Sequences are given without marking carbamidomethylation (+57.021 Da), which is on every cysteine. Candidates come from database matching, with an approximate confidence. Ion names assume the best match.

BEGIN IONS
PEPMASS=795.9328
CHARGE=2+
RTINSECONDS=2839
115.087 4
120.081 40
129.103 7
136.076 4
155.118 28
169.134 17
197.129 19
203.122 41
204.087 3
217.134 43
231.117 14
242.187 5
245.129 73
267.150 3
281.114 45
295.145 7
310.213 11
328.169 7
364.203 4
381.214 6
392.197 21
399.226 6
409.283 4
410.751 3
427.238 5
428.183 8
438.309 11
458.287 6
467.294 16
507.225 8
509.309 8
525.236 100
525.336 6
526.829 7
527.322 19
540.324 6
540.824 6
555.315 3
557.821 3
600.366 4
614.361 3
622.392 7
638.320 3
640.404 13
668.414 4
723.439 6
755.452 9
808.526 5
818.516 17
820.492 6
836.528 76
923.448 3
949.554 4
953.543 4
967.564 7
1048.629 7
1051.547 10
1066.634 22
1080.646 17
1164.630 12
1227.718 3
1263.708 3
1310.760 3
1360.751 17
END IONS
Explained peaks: 281.114 is y2 +FD, 428.183 is y3 +F, 525.236 is y4 +P, 638.320 is y5 +I, 923.448 is y8 +SPT, 1051.547 is y9 +K, 1164.630 is y10 +L, 1263.708 is y11 +V, 1360.751 is y12 +P, 231.117 is b2 +VM, 328.169 is b3 +P, 427.238 is b4 +V, 540.324 is b5 +L, 668.414 is b6 +K, 755.452 is b7 +S, 953.543 is b9 +PT, 1066.634 is b10 +I, 1310.760 is b12 +PF, 507.225 is y4-H2O, 1048.629 is b10-H2O, 203.122 is a2, 169.134 is internal PV-CO, 197.129 is internal PV, 217.134 is internal PF-CO, 242.187 is internal LK, 245.129 is internal PF, 267.150 is internal FF-CO, 295.145 is internal FF, 310.213 is internal PVL, 392.197 is internal PFF, 399.226 is internal SPTI, 438.309 is internal PVLK, 622.392 is internal PVLKSP, 120.081 is imm F
Putative IDs:
1. VMPVLKSPTIPFFD, probability 0.99
PTMs: none
Calculated monoisotopic mass: 1589.8527 Da
Error: -1.1 ppm
Explained intensity: 67%
Organism: Homo sapiens
Order not fixed by the main ion series: V1-M2, P8-T9, F13-D14

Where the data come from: The analysed material came from Homo sapiens. Sample conditions: material: breast milk. Peptide fragmentation: HCD.